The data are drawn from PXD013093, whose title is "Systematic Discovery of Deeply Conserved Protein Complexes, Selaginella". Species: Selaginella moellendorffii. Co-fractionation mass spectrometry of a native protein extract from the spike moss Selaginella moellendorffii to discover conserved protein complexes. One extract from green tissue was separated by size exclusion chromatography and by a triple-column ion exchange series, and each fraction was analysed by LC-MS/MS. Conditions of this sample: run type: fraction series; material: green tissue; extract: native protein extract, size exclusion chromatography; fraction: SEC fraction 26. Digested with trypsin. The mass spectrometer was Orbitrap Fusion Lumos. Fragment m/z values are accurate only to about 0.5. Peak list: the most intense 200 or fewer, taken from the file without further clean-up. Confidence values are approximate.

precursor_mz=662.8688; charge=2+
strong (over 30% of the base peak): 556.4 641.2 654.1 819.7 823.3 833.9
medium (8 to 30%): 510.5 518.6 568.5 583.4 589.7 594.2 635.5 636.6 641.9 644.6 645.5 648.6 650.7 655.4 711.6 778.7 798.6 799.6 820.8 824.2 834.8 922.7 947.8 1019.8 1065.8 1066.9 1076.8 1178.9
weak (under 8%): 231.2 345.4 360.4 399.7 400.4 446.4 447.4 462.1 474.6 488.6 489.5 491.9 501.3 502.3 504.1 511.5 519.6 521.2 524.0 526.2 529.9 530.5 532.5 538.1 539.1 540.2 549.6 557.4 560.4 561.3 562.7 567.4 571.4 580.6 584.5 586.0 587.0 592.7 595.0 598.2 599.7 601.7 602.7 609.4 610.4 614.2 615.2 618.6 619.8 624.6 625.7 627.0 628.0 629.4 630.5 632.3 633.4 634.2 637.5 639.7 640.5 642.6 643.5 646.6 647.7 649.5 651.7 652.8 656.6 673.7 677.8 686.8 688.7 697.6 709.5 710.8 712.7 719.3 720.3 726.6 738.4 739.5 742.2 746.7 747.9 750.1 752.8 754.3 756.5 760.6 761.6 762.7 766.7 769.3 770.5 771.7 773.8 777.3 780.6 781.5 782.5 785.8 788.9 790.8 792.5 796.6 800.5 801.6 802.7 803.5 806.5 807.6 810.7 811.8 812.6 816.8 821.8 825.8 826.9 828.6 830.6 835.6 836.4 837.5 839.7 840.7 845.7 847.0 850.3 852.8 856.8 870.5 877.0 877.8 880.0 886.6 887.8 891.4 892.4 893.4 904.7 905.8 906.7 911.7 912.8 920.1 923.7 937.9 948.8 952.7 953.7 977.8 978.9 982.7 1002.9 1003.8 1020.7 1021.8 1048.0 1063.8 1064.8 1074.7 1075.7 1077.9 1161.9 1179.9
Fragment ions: 360.4 [b3-H2O] | 489.5 [b4-NH3] | 589.7 [y9 2+] | 654.1 [prec-H2O 2+] | 819.7 [y6] | 820.8 [y6 13C] | 947.8 [y7] | 948.8 [y7 13C] | 952.7 [b7] | 953.7 [b7 13C] | 1065.8 [b8] | 1066.9 [b8 13C] | 1076.8 [y8] | 1077.9 [y8 13C] | 1178.9 [b9] | 1179.9 [b9 13C]
Suggested sequence: FTEKPYWIIK
Est. probability: 0.99
Modified residues: none
Precursor error: +0.3 ppm
Matched intensity: 20%
Cleavages seen: 7 of 9
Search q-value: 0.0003
Precursor neutral mass: 1323.723 Da
Residues whose order the peaks leave open: P5-W7